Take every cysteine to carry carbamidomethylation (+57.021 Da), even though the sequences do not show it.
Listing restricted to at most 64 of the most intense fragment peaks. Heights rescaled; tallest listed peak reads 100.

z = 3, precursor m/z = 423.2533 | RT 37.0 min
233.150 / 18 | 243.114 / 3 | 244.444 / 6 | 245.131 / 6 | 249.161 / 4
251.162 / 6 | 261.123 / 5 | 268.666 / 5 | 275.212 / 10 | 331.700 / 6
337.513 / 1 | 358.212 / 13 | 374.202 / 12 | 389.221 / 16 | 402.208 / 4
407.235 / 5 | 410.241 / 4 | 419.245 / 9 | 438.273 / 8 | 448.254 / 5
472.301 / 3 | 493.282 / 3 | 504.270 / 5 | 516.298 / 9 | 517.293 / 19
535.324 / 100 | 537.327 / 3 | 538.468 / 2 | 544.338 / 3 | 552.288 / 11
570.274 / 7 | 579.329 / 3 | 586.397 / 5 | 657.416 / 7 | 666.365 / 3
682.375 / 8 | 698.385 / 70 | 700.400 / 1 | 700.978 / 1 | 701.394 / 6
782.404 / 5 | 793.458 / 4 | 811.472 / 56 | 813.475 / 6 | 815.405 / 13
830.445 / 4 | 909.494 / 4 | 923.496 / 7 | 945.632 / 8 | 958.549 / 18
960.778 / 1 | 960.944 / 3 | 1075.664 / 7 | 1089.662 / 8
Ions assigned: y2 +KK 275.21, y3 +Y 438.27, y4 +P 535.32, y5 +Y 698.39, y6 +I 811.47, y7 +F 958.55, PF internal 245.13, YP internal 261.12, PFI internal 358.21, PYK internal 389.22
Putative peptide: IVPFIYPYKK
Certainty: 99%
Could also be: none found
Mods: none
Molecular formula: C66H98N12O13
Monoisotopic mass: 1266.7376 Da
Matched intensity: 54%

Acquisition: This sample is of Flavobacterium johnsoniae origin. Protease: trypsin. Instrument used: timsTOF Pro.